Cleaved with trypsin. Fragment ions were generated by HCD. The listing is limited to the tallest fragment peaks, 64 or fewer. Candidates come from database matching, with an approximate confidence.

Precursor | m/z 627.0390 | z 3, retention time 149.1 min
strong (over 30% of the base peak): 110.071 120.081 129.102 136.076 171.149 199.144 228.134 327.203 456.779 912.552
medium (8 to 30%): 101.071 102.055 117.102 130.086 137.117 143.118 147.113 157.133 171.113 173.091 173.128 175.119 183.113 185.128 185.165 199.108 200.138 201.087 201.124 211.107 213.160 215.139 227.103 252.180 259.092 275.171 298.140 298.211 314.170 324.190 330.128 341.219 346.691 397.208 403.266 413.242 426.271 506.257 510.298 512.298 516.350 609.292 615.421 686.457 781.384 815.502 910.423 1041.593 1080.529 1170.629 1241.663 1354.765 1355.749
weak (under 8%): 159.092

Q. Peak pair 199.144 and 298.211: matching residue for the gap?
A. A difference of 99.067 is observed; it matches valine (V), residue mass 99.068.

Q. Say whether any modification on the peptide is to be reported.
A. No modification to report.

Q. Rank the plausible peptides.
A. VVVQVLAEEPEAVLKGAK
Conf.: high, 99%

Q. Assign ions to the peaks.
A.
101.071  Imm-Q
102.055  Imm-E
129.102  y1-H2O
130.086  y1-NH3
143.118  int(AV-CO)
147.113  y1
157.133  int(LA-CO)
171.113  int(AV)
171.149  a2
173.091  int(AE-CO)
185.128  int(LA)
185.165  int(VL-CO)
199.108  int(EP-CO)
199.144  b2
200.138  y2-H2O
201.087  int(AE)
201.124  y2-NH3
213.160  int(VL)
227.103  int(EP)
228.134  int(VQ)
259.092  int(EE)
275.171  y3
298.140  int(PEA)
298.211  b3
314.170  int(LAE)
327.203  int(VVQ)
330.128  int(AEE)
341.219  int(QVL)
397.208  int(PEAV)
403.266  y4
413.242  int(VLAE)
426.271  b4
456.779  y9++
512.298  y10-H2O++
516.350  y5
615.421  y6
686.457  y7
815.502  y8
912.552  y9
1041.593  y10
1170.629  y11
1241.663  y12
1354.765  y13

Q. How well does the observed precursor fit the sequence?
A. Calculation gives m/z 627.0348, hence an error of +6.7 ppm.

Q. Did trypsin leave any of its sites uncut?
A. missed=1; after K15.